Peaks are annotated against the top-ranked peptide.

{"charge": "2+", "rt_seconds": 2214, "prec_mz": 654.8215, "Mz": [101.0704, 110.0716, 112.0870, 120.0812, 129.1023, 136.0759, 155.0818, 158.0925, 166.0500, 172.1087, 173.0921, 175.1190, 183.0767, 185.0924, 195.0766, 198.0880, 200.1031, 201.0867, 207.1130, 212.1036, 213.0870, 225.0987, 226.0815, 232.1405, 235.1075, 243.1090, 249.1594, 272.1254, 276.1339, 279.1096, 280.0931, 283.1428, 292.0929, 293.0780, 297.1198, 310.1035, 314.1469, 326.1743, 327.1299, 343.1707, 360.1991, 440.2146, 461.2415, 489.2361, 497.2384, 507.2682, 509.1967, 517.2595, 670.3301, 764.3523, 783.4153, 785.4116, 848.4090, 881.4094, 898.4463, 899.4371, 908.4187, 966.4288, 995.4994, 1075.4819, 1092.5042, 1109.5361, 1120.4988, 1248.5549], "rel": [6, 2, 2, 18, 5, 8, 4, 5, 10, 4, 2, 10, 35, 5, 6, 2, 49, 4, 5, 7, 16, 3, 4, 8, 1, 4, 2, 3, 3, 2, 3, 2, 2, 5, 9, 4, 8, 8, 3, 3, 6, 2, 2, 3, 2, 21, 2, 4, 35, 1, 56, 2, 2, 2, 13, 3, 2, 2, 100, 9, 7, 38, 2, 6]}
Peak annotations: y1 = 175.1190, y2 = 232.1405, y3 = 360.1991, y4 = 507.2682, y5 = 670.3301, y6 = 783.4153, y7 = 898.4463, y8 = 995.4994, y9 = 1109.5361, b2 = 200.1031, b3 = 314.1469, y1-NH3 = 158.0925, y3-NH3 = 343.1707, y7-NH3 = 881.4094, y9-NH3 = 1092.5042, b2-NH3 = 183.0767, b3-NH3 = 297.1198, b5-NH3 = 509.1967, a2 = 172.1087, PD-CO internal = 185.0924, NP internal = 212.1036, PD internal = 213.0870, QN internal = 243.1090, FQ internal = 276.1339, NPD internal = 327.1299, NPDI internal = 440.2146, PDIY internal = 489.2361, imm. Q = 101.0704, imm. R-NH3 = 112.0870, imm. F = 120.0812, imm. Y = 136.0759
Possible identities: {"AQNPDIYFQGR": "99%"}
Elemental formula: C58H85N17O18
Theoretical neutral mass: 1307.6258 Da
Precursor mass error: +2.0 ppm
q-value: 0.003
From protein: Pyruvate ferredoxin/flavodoxin oxidoreductase (TPE_0803, S6A867)
Location: 213-223
Observed mass: 1307.628 Da
Specificity: one end was not made by the enzyme

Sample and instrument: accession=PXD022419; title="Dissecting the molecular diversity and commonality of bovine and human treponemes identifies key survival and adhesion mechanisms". The sample: organism: Treponema pedis; material: cell pellet. Proteins were subjected to digestion with trypsin. The measurements were made on Q Exactive.